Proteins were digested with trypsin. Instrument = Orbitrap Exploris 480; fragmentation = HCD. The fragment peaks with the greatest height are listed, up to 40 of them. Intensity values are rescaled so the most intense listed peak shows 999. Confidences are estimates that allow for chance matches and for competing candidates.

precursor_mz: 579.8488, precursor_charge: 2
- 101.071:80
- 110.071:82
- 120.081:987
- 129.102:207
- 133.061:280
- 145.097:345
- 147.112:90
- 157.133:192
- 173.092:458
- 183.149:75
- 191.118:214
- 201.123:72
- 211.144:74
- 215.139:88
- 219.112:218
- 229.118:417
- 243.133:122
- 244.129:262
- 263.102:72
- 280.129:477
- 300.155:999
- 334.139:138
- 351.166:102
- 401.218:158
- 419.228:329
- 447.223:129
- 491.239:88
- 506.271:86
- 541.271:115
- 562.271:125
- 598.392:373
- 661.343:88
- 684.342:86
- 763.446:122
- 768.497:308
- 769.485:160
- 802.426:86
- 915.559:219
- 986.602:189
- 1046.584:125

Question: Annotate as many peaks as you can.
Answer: 147.112 is y1 +K, 598.392 is y5, 768.497 is y7 +GL, 915.559 is y8 +F, 986.602 is y9 +A, 173.092 is b2 +TA, 244.129 is b3 +A, 129.102 is y1-H2O, 145.097 is a2, 101.071 is Q immonium, 120.081 is F immonium

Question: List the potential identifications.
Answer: TAAFGLPLIQK, probability 99%

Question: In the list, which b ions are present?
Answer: b2 and b3.

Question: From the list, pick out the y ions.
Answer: y1, y5, y7, y8 and y9.

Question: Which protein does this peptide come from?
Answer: DEAD-box ATP-dependent RNA helicase RhpA (EAJ06_09985, A0A4Q5HEC3, Bacteroides intestinalis), residues 54 to 64 (not unique: other genes encoding it, 6).

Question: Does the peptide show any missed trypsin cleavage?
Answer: No missed cleavages.